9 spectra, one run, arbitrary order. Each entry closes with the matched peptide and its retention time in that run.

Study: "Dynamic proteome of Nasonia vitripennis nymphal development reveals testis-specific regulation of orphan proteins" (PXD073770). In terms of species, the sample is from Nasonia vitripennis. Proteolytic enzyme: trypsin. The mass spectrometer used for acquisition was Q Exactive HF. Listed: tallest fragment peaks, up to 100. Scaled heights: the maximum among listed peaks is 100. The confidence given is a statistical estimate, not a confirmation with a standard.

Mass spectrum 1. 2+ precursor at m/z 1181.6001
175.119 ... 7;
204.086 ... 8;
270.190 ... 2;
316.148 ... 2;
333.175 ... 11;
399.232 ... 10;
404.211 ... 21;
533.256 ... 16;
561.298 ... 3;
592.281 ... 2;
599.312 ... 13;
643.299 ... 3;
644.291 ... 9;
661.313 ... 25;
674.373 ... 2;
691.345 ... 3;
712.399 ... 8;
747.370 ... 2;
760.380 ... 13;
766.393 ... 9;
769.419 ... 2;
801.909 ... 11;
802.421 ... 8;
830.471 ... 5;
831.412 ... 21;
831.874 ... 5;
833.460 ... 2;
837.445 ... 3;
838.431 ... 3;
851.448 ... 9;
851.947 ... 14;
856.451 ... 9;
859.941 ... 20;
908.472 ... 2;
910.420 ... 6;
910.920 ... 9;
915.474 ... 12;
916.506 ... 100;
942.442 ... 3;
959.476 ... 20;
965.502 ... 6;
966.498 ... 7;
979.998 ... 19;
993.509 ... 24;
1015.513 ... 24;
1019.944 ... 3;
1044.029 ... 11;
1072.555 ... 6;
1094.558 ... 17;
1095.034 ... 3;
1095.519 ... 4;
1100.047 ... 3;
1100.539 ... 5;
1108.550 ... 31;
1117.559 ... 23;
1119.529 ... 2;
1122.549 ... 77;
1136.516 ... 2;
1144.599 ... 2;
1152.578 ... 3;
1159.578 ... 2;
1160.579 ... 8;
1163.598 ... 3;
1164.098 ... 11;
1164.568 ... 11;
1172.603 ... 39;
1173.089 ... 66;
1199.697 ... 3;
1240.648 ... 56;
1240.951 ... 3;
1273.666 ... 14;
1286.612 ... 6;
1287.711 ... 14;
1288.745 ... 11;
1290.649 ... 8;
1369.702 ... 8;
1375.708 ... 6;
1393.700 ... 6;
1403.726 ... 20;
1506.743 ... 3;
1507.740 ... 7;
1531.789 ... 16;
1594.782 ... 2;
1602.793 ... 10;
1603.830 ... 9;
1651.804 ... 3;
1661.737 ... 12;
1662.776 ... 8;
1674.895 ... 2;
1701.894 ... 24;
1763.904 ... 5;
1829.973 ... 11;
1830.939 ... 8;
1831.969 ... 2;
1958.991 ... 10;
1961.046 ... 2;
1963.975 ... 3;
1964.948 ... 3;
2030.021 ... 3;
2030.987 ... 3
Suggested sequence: RLEAELGSHEPAIQAVQEAGEK (99%)
Fragment ions: 270.190 b2 | 316.148 y3-NH3 | 333.175 y3 | 399.232 b3 | 404.211 y4 | 533.256 y5 | 599.312 b5 | 643.299 y6-H2O | 644.291 y6-NH3 | 661.313 y6 | 712.399 b6 | 760.380 y7 | 766.393 b14(2+) | 769.419 b7 | 801.909 b15(2+) | 831.412 y8 | 838.431 b8-H2O | 851.448 b16(2+) | 851.947 b16(2+) iso1 | 856.451 b8 | 915.474 b17(2+) | 942.442 y9-NH3 | 959.476 y9 | 979.998 b18(2+) | 993.509 b9 | 1015.513 b19(2+) | 1044.029 b20(2+) | 1072.555 y10 | 1094.558 y21-H2O(2+) | 1095.034 y21-NH3(2+) | 1100.047 b21-NH3(2+) | 1108.550 b21(2+) | 1122.549 b10 | 1172.603 precursor-H2O(2+) | 1173.089 precursor-NH3(2+) | 1240.648 y12 | 1290.649 b12 | 1369.702 y13 | 1403.726 b13 | 1506.743 y14 | 1531.789 b14 | 1602.793 b15 | 1701.894 b16 | 1763.904 y17 | 1829.973 b17 | 1958.991 b18 | 1963.975 y19 | 2030.021 b19
Elution time: 46.9 minutes

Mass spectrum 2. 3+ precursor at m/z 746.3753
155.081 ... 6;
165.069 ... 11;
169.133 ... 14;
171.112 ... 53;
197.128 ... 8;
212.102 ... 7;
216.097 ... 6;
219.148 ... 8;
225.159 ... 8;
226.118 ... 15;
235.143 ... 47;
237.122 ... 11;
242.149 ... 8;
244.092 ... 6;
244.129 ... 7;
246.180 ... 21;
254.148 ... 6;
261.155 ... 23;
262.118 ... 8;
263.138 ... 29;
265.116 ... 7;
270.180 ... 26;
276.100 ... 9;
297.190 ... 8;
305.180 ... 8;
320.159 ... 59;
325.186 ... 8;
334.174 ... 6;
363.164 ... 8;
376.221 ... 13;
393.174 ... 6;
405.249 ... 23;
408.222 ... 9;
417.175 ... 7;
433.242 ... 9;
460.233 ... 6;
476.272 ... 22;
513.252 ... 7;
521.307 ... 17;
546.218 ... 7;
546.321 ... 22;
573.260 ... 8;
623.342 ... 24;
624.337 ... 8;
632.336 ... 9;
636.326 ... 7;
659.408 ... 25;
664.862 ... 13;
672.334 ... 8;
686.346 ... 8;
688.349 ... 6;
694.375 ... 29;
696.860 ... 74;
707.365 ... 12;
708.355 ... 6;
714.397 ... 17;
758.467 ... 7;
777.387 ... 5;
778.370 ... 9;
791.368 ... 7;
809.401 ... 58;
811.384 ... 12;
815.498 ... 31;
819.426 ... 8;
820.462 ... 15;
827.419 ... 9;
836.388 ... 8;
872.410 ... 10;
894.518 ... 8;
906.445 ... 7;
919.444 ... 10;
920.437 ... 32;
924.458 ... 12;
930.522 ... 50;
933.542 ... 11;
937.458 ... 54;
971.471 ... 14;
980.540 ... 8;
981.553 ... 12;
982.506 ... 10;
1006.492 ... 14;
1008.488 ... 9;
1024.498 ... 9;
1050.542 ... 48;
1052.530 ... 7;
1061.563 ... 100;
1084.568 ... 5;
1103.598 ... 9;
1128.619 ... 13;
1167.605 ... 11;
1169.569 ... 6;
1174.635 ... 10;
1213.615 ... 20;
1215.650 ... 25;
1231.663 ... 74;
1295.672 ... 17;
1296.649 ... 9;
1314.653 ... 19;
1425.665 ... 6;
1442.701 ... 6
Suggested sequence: AVVFNTYQTYLQDAFTEVK (99%)
Fragment ions: 171.112 b2 | 246.180 y2 | 270.180 b3 | 320.159 int. AFT | 363.164 int. FNT | 393.174 int. TYQ | 460.233 y8-H2O(2+) | 476.272 y4 | 623.342 y5 | 632.336 b6 | 694.375 y6 | 777.387 b7-H2O | 778.370 b7-NH3 | 809.401 y7 | 919.444 y8-H2O | 920.437 y8-NH3 | 937.458 y8 | 1006.492 b9-H2O | 1024.498 b9 | 1050.542 y9 | 1213.615 y10 | 1296.649 y11-H2O | 1314.653 y11 | 1442.701 y12
Elution time: 84.8 minutes

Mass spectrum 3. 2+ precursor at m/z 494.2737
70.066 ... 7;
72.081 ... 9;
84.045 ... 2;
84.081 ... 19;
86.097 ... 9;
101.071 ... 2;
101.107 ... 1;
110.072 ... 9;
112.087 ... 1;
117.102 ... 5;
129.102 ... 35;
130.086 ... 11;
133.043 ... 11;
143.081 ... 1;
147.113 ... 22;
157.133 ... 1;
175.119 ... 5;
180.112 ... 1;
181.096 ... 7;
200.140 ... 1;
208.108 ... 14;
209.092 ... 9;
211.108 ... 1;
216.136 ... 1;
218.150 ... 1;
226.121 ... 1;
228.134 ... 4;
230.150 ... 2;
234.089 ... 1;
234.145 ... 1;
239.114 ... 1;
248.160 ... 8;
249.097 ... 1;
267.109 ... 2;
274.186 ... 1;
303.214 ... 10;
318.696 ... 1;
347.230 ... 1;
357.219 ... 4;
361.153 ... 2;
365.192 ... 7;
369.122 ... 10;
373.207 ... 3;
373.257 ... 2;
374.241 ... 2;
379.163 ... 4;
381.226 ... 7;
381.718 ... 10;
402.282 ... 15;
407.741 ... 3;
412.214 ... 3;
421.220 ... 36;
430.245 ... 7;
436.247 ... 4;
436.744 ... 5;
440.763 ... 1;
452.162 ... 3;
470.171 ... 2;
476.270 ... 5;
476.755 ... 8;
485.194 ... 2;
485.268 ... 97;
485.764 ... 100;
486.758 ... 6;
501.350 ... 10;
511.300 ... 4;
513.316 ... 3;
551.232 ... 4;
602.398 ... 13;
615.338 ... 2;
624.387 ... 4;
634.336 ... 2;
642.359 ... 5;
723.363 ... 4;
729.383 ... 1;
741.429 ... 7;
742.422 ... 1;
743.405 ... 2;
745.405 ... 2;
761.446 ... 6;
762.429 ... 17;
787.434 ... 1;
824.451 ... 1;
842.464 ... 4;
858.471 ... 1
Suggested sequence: QPC(+57.02)TVVRK (99%)
Fragment ions: 70.066 imm(P) | 72.081 imm(V) | 84.045 imm(Q-NH3) | 84.081 imm(K-NH3) | 101.071 a1 | 101.107 imm(K) | 112.087 imm(R-NH3) | 129.102 y1-H2O | 130.086 y1-NH3 | 133.043 imm(C(cam)) | 147.113 y1 | 208.108 b2-H2O | 209.092 b2-NH3 | 226.121 b2 | 303.214 y2 | 361.153 int. C(+57.02)TV | 369.122 b3-NH3 | 373.207 y6-NH3(2+) | 381.718 y6(2+) | 402.282 y3 | 412.214 b7-H2O(2+) | 421.220 b7(2+) | 430.245 y7(2+) | 470.171 b4-NH3 | 485.268 precursor-H2O(2+) | 485.764 precursor-NH3(2+) | 501.350 y4 | 602.398 y5 | 745.405 y6-NH3 | 762.429 y6
Elution time: 9.9 minutes

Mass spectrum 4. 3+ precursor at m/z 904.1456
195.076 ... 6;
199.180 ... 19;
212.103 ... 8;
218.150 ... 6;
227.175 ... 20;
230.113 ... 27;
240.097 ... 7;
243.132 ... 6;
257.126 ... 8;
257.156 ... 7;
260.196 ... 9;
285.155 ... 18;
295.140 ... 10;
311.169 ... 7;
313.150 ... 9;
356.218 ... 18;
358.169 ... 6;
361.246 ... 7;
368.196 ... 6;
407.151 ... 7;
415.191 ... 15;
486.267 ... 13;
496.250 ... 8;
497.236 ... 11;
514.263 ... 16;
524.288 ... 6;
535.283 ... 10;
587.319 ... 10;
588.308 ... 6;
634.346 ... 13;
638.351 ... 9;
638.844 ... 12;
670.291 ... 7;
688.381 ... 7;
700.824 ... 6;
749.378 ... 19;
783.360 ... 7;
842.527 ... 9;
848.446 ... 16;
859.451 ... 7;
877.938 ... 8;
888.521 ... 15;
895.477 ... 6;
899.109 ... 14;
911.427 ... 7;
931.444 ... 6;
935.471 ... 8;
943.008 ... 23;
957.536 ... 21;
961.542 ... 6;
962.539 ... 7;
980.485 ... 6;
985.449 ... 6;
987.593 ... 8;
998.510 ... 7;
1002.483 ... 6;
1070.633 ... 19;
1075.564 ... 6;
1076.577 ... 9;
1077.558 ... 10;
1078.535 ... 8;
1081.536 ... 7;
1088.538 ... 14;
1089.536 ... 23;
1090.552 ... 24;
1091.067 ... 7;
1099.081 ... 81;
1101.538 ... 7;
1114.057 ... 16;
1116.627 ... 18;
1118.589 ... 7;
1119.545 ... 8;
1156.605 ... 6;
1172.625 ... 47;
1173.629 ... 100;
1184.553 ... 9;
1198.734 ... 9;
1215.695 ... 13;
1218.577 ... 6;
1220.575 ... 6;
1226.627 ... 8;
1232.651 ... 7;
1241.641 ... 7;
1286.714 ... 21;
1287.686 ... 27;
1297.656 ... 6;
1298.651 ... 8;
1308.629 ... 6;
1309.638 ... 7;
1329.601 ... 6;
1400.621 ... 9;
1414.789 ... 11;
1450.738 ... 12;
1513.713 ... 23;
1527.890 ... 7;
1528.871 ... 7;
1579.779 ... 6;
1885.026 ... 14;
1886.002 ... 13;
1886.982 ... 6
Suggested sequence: TQQGVPSQPEMLQAVEVGENKVTLK (90%)
Fragment ions: 212.103 b2-H2O | 230.113 b2 | 260.196 y2 | 285.155 int. QGV | 295.140 int. PSQ-H2O | 313.150 int. PSQ | 358.169 b3 | 361.246 y3 | 415.191 b4 | 486.267 a5 | 496.250 b5-H2O | 497.236 b5-NH3 | 514.263 b5 | 670.291 int. PSQPEM | 888.521 y8 | 943.008 y17(2+) | 987.593 y9 | 998.510 y18-NH3(2+) | 1090.552 y20-NH3(2+) | 1099.081 y20(2+) | 1116.627 y10 | 1215.695 y11 | 1232.651 y23-NH3(2+) | 1286.714 y12 | 1414.789 y13 | 1527.890 y14 | 1885.026 y17
Probably co-isolated: TDDQVVQREEEAIKIDGLNVAQIK/3 at m/z 904.48, with 957.536 y9 | 1329.601 b11 | 1400.621 b12 | 1513.713 b13
Elution time: 70.0 minutes

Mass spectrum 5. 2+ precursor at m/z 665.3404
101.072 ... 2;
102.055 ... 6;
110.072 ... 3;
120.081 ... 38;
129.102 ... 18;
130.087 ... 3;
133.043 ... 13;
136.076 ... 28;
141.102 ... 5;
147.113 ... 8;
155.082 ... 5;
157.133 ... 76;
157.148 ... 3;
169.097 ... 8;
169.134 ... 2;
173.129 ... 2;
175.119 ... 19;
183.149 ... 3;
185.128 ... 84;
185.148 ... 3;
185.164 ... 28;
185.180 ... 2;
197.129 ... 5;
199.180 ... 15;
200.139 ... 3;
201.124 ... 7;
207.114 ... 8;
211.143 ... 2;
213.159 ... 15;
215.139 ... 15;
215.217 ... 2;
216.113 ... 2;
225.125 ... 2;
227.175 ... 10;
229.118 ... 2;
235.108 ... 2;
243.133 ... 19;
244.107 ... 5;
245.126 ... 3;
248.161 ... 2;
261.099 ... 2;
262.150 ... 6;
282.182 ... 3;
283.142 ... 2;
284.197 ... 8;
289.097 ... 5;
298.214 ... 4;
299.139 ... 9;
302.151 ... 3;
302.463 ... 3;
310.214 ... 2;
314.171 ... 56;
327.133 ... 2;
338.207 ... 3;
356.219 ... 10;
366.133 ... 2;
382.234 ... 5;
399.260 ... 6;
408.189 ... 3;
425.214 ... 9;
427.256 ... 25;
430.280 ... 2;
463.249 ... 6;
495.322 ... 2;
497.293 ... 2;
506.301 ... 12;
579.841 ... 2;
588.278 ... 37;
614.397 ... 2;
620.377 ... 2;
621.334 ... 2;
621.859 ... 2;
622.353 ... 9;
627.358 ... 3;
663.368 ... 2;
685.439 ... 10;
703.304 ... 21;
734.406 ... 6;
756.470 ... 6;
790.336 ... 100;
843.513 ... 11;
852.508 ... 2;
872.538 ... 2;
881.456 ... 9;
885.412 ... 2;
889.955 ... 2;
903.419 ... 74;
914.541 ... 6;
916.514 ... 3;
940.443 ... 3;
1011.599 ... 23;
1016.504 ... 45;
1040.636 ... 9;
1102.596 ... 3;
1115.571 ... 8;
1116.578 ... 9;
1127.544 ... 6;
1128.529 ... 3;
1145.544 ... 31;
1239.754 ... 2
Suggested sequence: ALELLSDYYSR (99%)
Fragment ions: 102.055 imm(E) | 136.076 imm(Y) | 157.133 a2 | 173.129 int. LS-CO | 175.119 y1 | 185.128 b2 | 199.180 int. LL-CO | 201.124 int. LS | 215.139 int. LE-CO | 225.125 int. LE-H2O | 227.175 int. LL | 243.133 int. LE | 245.126 y2-NH3 | 262.150 y2 | 299.139 int. YY-CO | 314.171 b3 | 327.133 int. YY | 338.207 int. LEL-H2O | 356.219 int. LEL | 399.260 a4 | 408.189 y3-NH3 | 425.214 y3 | 427.256 b4 | 588.278 y4 | 703.304 y5 | 790.336 y6 | 885.412 y7-H2O | 903.419 y7 | 1016.504 y8 | 1127.544 y9-H2O | 1128.529 y9-NH3 | 1145.544 y9
Elution time: 72.6 minutes

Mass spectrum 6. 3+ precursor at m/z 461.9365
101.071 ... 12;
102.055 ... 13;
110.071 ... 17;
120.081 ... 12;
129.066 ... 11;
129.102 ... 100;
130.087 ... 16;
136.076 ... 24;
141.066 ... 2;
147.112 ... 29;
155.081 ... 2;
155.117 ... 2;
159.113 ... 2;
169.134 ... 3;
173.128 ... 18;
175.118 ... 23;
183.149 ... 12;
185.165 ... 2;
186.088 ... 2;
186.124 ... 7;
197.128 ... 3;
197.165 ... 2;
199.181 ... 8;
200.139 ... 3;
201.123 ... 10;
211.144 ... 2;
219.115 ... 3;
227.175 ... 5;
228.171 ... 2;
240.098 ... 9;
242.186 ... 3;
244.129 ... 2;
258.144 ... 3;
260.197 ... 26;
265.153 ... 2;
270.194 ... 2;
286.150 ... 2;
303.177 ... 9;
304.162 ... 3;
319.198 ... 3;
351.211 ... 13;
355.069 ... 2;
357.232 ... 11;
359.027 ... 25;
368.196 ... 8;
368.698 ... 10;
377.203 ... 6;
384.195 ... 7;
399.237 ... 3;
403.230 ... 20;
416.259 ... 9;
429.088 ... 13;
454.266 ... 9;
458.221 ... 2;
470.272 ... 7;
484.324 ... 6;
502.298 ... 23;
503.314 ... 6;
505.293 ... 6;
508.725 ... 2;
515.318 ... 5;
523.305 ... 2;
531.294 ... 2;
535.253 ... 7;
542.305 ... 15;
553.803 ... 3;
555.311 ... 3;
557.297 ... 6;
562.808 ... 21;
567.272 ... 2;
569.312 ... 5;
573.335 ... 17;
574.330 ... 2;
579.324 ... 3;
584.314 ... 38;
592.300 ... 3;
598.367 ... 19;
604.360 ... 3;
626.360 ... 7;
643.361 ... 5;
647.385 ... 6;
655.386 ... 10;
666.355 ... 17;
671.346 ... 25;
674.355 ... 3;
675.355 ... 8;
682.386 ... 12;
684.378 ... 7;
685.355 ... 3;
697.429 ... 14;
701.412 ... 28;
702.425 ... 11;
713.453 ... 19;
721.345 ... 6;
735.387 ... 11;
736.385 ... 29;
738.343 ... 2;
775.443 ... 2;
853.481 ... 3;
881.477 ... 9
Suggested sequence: LRSQGEPIKDLK (99%)
Fragment ions: 101.071 imm(Q) | 102.055 imm(E) | 129.102 y1-H2O | 130.087 y1-NH3 | 147.112 y1 | 242.186 y2-H2O | 260.197 y2 | 270.194 b2 | 357.232 y6(2+) | 503.314 y4 | 505.293 b9(2+) | 542.305 b5 | 553.803 b10-H2O(2+) | 562.808 b10(2+) | 671.346 b6 | 713.453 y6 | 881.477 b8
Probably co-isolated: AKEEVQQAVVER/3 at m/z 462.58, with 175.118 y1 | 200.139 b2 | 304.162 y2 | 403.230 y3 | 458.221 b4 | 502.298 y4 | 573.335 y5 | 685.355 b6
Elution time: 19.8 minutes

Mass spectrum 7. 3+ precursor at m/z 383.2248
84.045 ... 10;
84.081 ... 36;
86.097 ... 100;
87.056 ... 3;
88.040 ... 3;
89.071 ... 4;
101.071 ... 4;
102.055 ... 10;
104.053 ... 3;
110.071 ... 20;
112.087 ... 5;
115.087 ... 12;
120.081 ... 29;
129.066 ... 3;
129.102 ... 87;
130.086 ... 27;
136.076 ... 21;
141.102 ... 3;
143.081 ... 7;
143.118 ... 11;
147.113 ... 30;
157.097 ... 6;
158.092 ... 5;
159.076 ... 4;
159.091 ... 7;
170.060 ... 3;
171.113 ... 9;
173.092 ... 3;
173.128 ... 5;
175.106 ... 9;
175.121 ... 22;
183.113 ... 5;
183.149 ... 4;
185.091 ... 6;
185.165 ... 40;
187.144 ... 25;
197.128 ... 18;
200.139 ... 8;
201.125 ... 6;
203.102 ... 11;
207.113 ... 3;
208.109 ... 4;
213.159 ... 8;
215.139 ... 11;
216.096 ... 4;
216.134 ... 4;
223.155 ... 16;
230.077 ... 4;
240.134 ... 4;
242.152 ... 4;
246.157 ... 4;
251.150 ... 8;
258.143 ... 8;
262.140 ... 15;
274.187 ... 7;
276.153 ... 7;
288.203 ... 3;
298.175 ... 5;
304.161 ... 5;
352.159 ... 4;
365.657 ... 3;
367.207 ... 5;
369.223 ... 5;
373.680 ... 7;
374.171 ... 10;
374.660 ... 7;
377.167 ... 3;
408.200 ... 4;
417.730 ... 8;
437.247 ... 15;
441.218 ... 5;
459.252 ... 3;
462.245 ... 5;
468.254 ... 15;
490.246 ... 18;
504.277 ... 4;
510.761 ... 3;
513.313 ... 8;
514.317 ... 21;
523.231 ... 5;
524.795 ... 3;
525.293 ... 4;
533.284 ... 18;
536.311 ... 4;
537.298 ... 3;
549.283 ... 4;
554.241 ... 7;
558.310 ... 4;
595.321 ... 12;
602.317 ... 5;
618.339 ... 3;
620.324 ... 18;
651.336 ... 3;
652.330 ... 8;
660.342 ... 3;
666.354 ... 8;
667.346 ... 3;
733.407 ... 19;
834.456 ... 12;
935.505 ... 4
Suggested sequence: VITTLSKEEK (99%)
Fragment ions: 84.045 imm(E-H2O) | 84.081 imm(K-NH3) | 86.097 imm(L/I) | 102.055 imm(E) | 129.102 y1-H2O | 130.086 y1-NH3 | 147.113 y1 | 185.165 a2 | 203.102 y3(2+) | 213.159 b2 | 258.143 y2-H2O | 276.153 y2 | 367.207 y6(2+) | 417.730 y7(2+) | 459.252 y8-H2O(2+) | 468.254 y8(2+) | 524.795 y9(2+) | 602.317 y5-H2O | 620.324 y5 | 733.407 y6 | 834.456 y7 | 935.505 y8
Elution time: 18.9 minutes

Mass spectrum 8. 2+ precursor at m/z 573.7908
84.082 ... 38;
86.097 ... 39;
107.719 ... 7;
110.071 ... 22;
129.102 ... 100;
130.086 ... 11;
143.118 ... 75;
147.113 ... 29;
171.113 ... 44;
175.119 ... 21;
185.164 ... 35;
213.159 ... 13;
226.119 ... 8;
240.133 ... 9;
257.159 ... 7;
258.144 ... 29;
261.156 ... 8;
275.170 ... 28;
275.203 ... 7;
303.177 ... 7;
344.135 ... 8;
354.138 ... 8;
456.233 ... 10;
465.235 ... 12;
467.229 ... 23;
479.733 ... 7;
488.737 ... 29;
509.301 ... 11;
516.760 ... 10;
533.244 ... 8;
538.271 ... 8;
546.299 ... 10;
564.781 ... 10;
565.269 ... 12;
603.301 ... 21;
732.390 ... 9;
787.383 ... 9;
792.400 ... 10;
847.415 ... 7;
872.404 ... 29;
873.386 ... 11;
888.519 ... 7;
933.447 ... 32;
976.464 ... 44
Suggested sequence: AVSEVDRDQK (99%)
Fragment ions: 84.082 imm(K-NH3) | 129.102 y1-H2O | 130.086 y1-NH3 | 143.118 a2 | 147.113 y1 | 171.113 b2 | 240.133 b3-H2O | 257.159 y2-H2O | 258.144 b3 | 275.170 y2 | 479.733 y8-H2O(2+) | 488.737 y8(2+) | 538.271 y9(2+) | 546.299 y4 | 564.781 precursor-H2O(2+) | 872.404 b8 | 976.464 y8
Elution time: 8.9 minutes

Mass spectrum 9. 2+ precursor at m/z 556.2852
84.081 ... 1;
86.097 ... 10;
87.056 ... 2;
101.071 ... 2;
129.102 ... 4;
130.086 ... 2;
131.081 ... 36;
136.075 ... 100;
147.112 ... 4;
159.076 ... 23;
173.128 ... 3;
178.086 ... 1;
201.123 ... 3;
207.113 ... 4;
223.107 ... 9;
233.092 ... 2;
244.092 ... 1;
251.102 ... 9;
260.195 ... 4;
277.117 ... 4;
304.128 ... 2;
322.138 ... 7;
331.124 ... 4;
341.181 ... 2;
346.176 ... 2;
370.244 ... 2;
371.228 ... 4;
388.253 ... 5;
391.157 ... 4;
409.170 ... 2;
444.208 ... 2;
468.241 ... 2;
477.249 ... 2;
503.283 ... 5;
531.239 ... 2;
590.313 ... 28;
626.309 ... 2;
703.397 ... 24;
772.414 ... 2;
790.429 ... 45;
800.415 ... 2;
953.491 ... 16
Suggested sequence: SAYSLSDQLK (99%)
Fragment ions: 84.081 imm(K-NH3) | 86.097 imm(L/I) | 101.071 imm(Q) | 129.102 y1-H2O | 130.086 y1-NH3 | 131.081 a2 | 136.075 imm(Y) | 147.112 y1 | 159.076 b2 | 173.128 int. SL-CO | 201.123 int. SL | 223.107 int. YS-CO | 233.092 int. YS-H2O | 244.092 int. DQ | 251.102 int. YS | 260.195 y2 | 304.128 b3-H2O | 322.138 b3 | 331.124 int. SDQ | 370.244 y3-H2O | 371.228 y3-NH3 | 388.253 y3 | 391.157 b4-H2O | 409.170 b4 | 444.208 int. LSDQ | 468.241 y8-H2O(2+) | 477.249 y8(2+) | 503.283 y4 | 590.313 y5 | 703.397 y6 | 772.414 y7-H2O | 790.429 y7 | 953.491 y8
Elution time: 43.2 minutes